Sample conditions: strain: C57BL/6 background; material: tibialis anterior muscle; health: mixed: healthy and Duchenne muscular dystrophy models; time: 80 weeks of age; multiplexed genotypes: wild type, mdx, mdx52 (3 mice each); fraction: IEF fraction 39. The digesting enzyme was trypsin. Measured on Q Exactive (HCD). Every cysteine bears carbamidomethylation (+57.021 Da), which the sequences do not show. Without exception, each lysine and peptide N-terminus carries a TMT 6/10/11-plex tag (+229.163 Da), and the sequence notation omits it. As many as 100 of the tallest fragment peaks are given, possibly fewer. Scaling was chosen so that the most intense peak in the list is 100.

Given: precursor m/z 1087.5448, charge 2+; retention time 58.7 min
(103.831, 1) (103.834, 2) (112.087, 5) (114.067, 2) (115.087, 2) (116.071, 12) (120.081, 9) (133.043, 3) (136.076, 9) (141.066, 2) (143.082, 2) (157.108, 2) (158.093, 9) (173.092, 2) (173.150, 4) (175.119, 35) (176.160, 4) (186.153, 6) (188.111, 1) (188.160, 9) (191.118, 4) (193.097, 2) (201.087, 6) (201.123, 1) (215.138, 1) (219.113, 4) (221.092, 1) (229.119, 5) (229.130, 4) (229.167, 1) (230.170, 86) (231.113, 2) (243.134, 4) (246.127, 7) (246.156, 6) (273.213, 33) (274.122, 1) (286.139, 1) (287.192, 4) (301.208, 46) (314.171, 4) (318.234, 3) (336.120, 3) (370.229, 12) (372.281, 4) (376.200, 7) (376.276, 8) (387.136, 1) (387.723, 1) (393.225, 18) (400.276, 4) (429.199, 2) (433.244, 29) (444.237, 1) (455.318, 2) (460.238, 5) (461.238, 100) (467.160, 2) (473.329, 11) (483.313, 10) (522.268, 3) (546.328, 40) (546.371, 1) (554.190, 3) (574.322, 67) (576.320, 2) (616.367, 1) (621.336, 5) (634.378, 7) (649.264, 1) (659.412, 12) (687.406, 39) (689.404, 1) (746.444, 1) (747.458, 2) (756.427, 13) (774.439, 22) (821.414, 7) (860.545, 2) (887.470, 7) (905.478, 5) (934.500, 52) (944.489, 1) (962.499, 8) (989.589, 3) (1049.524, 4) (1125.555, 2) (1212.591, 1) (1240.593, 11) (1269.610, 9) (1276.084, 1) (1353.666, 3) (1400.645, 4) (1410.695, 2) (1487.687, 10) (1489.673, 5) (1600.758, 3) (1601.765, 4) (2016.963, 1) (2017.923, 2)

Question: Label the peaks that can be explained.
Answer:
175.119,y1
246.156,y2
393.225,y3
522.268,y4
621.336,y5
821.414,y7
934.500,y8
1049.524,y9
1212.591,y10
1269.610,y11
1400.645,y12
1487.687,y13
1600.758,y14
301.208,b1
461.238,b2
574.322,b3
687.406,b4
774.439,b5
905.478,b6
962.499,b7
1125.555,b8
1240.593,b9
1353.666,b10
1410.695,b11
157.108,y1-H2O
158.093,y1-NH3
229.130,y2-NH3
376.200,y3-NH3
756.427,b5-H2O
887.470,b6-H2O
944.489,b7-H2O
273.213,a1
433.244,a2
546.328,a3
659.412,a4
746.444,a5
173.092,GE(+14.02)-CO internal
191.118,FA-CO internal
193.097,GY-CO internal
201.087,GE(+14.02) internal
201.123,IS internal
215.138,E(+14.02)V-CO internal
219.113,FA internal
221.092,GY internal
229.119,DL internal
243.134,E(+14.02)V internal
246.127,CL-CO internal
274.122,CL internal
286.139,DLG internal
314.171,LGE(+14.02) internal
336.120,GYD internal
429.199,DLGE(+14.02) internal
467.160,MGYD internal
112.087,imm. R-NH3
120.081,imm. F
133.043,imm. C(cam)
136.076,imm. Y
230.170,tag ion
1601.765,y14 M+1

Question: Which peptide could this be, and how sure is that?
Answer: ACLISMGYDLGE(+14.02)VEFAR - probable

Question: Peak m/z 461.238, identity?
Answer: Ion: b2. m/z: 461.238. Corresponds to the first 2 residues (AC), charge 1+.